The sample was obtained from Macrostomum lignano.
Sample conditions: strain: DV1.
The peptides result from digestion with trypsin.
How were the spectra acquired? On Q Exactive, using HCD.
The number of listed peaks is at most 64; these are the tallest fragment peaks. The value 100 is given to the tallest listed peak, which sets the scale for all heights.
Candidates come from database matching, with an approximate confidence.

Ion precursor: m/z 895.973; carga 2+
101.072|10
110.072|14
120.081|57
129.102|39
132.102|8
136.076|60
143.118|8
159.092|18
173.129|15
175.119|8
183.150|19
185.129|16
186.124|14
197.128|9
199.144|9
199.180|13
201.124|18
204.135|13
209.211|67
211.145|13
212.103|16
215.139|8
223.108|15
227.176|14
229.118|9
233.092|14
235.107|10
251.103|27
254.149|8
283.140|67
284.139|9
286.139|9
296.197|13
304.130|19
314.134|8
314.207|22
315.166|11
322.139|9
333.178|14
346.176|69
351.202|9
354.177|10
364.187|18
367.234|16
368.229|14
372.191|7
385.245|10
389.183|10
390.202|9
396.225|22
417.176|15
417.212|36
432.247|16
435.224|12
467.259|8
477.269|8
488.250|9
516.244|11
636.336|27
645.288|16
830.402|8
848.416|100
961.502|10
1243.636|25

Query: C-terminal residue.
That is lysine (K).

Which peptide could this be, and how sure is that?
{"YSILAPNAIPDGFVEGK": 0.99}

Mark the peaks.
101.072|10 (unassigned)
110.072|14 (unassigned)
120.081|57 (F immonium)
129.102|39 (y1-18)
132.102|8 (unassigned)
136.076|60 (Y immonium)
143.118|8 (unassigned)
159.092|18 (unassigned)
173.129|15 (int(SI-28))
175.119|8 (unassigned)
183.150|19 (int(IP-28))
185.129|16 (int(LA))
186.124|14 (y2-18)
197.128|9 (unassigned)
199.144|9 (unassigned)
199.180|13 (int(IL-28))
201.124|18 (int(SI))
204.135|13 (y2)
209.211|67 (unassigned)
211.145|13 (int(IP))
212.103|16 (int(PN))
215.139|8 (unassigned)
223.108|15 (a2)
227.176|14 (int(IL))
229.118|9 (int(VE))
233.092|14 (b2-18)
235.107|10 (unassigned)
251.103|27 (b2)
254.149|8 (unassigned)
283.140|67 (int(APN))
284.139|9 (unassigned)
286.139|9 (int(VEG))
296.197|13 (int(SIL-18))
304.130|19 (unassigned)
314.134|8 (unassigned)
314.207|22 (int(SIL))
315.166|11 (y3-18)
322.139|9 (unassigned)
333.178|14 (y3)
346.176|69 (b3-18)
351.202|9 (unassigned)
354.177|10 (int(APNA))
364.187|18 (b3)
367.234|16 (unassigned)
368.229|14 (unassigned)
372.191|7 (unassigned)
385.245|10 (int(SILA))
389.183|10 (unassigned)
390.202|9 (unassigned)
396.225|22 (int(LAPN))
417.176|15 (int(PDGF))
417.212|36 (unassigned)
432.247|16 (y4)
435.224|12 (unassigned)
467.259|8 (unassigned)
477.269|8 (b4)
488.250|9 (unassigned)
516.244|11 (int(PDGFV))
636.336|27 (y6)
645.288|16 (int(PDGFVE))
830.402|8 (y8-18)
848.416|100 (y8)
961.502|10 (y9)
1243.636|25 (y12)

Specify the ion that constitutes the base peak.
The peak at m/z 848.416 is y8: the last 8 residues (PDGFVEGK), charge 1+.

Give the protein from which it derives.
Paramyosin (A0A1I8JI03), residues 749 to 765; number of other genes with the same peptide: 3.

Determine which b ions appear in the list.
b2, b3 and b4.

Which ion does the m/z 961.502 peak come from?
The signal at m/z 961.502 is annotated y9: the last 9 residues (IPDGFVEGK), charge 1+.